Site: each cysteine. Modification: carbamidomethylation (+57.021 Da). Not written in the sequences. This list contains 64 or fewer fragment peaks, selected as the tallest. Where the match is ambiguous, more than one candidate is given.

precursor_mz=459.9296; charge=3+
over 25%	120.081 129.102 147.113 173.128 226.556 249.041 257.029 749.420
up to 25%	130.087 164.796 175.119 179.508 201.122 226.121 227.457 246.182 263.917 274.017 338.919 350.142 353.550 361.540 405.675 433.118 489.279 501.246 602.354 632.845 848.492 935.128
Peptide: LSSNKVFGGELVK (99%)
Modifications: none
Formula: C62H104N16O19
Calculated monoisotopic mass: 1376.7664 Da
Share of listed intensity explained: 49%
Observed mass: 1376.767 Da
Order taken from the database: S3-K5, G8-L11
Explained peaks: 120.081 imm(F); 129.102 y1-H2O; 130.087 y1-NH3; 147.113 y1; 173.128 a2; 201.122 b2; 246.182 y2; 602.354 y6; 632.845 y12++; 749.420 y7; 848.492 y8

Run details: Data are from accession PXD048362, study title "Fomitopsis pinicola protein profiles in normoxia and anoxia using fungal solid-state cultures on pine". Organism of origin: Fomitopsis pinicola. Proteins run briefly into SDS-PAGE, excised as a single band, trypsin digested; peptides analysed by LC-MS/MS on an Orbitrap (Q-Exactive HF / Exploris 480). Proteins were subjected to digestion with trypsin. Mass spectrometer used: Orbitrap Exploris 480.